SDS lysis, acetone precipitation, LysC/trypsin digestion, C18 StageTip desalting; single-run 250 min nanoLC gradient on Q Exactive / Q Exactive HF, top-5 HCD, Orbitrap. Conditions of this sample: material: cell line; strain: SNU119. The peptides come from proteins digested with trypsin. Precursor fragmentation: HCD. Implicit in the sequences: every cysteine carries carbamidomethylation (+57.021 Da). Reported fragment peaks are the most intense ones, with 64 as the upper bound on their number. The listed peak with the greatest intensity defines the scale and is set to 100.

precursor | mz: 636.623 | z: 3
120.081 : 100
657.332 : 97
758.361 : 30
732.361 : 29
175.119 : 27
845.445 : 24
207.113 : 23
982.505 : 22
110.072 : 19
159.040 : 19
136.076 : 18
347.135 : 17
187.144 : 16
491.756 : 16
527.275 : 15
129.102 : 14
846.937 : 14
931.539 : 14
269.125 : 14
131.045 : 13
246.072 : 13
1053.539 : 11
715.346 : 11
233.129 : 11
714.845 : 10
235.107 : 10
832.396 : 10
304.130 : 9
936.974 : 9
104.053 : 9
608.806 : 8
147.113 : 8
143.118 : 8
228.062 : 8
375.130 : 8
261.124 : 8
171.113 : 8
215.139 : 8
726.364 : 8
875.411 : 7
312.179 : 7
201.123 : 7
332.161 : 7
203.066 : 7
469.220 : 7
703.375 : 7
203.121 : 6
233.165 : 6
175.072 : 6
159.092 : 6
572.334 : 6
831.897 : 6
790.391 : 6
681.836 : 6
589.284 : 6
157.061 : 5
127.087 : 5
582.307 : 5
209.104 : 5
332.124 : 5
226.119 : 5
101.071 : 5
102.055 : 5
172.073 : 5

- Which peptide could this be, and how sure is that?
  [Carbamyl]-DSFSDPYAHICFLHR
Posterior probability: 0.99

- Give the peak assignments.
  110.072 -> immonium H | 120.081 -> immonium F | 131.045 -> a1 | 136.076 -> immonium Y | 159.040 -> b1 | 175.072 -> internal SD-CO | 175.119 -> y1 | 203.066 -> internal SD | 207.113 -> internal SF-CO | 209.104 -> internal AH | 228.062 -> b2-H2O | 233.129 -> internal PY-CO | 235.107 -> internal SF | 246.072 -> b2 | 261.124 -> internal PY | 312.179 -> y2 | 332.161 -> internal PYA | 375.130 -> b3-H2O | 469.220 -> internal PYAH | 491.756 -> y7^2 | 527.275 -> y8^2 | 572.334 -> y4 | 582.307 -> internal PYAHI | 608.806 -> y9^2 | 657.332 -> y10^2 | 714.845 -> y11^2 | 715.346 -> y11^2 isotope | 732.361 -> y5 | 758.361 -> y12^2 | 831.897 -> y13^2 | 832.396 -> y13^2 isotope | 845.445 -> y6 | 875.411 -> y14^2 | 982.505 -> y7 | 1053.539 -> y8

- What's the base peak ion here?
  The ion immonium F accounts for m/z 120.081: the immonium ion of phenylalanine.

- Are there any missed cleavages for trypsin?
  No site was missed.

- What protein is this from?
  Myoferlin (MYOF, Q9NZM1), residues 1157 to 1171.